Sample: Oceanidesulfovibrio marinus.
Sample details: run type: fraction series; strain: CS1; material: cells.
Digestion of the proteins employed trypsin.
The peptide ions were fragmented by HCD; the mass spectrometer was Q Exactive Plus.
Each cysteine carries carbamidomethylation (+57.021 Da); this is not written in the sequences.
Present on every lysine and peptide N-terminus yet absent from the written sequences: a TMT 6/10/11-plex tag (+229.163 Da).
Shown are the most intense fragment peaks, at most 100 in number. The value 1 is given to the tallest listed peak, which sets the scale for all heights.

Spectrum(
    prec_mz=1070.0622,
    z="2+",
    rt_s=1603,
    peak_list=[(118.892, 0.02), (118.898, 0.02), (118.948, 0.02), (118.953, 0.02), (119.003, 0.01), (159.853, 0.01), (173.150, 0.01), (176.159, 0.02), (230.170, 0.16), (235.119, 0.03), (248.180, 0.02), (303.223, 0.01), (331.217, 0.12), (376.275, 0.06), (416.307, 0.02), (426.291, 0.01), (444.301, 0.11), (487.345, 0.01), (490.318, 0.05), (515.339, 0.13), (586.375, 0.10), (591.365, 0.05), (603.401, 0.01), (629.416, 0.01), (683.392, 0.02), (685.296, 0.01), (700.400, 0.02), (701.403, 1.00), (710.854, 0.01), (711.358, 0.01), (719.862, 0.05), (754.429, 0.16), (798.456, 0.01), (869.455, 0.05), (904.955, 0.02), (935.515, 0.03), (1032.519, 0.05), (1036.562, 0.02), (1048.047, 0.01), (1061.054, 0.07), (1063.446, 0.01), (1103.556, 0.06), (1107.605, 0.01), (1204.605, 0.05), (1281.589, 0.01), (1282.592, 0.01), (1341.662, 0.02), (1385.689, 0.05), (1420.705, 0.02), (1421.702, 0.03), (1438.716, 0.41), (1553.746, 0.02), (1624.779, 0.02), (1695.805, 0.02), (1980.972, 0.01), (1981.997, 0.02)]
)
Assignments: [(376.275, "y1+ +K"), (490.318, "y2+ +N"), (591.365, "y3+ +T"), (754.429, "y4+ +Y"), (869.455, "y5+ +D"), (1032.519, "y6+ +Y"), (1103.556, "y7+ +A"), (1204.605, "y8+ +T"), (1341.662, "y9+ +H"), (1438.716, "y10+ +P"), (719.862, "y10++"), (1553.746, "y11+ +D"), (1624.779, "y12+ +A"), (1695.805, "y13+ +A"), (904.955, "y14++ +I"), (331.217, "b1+ +T"), (444.301, "b2+ +I"), (515.339, "b3+ +A"), (586.375, "b4+ +A"), (701.403, "b5+ +D"), (798.456, "b6+ +P"), (935.515, "b7+ +H"), (1036.562, "b8+ +T"), (1107.605, "b9+ +A"), (1385.689, "b11+ +YD"), (1420.705, "y10-H2O+"), (710.854, "y10-H2O++"), (426.291, "b2-H2O+"), (683.392, "b5-H2O+"), (303.223, "a1+"), (416.307, "a2+"), (487.345, "a3+"), (1061.054, "precursor-H2O++"), (235.119, "int(PH)"), (685.296, "int(PHTAYD)"), (230.170, "cleaved tag"), (711.358, "y10-H2O++ iso1"), (1421.702, "y10-H2O+ iso1")]
Likeliest peptide: TIAADPHTAYDYTNK
Estimated confidence: near certain
PTMs: only the fixed ones
Calculated monoisotopic mass: 2138.1050 Da
Share of listed intensity explained: 92%
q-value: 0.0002
Observed mass: 2138.110 Da
Order taken from the database: none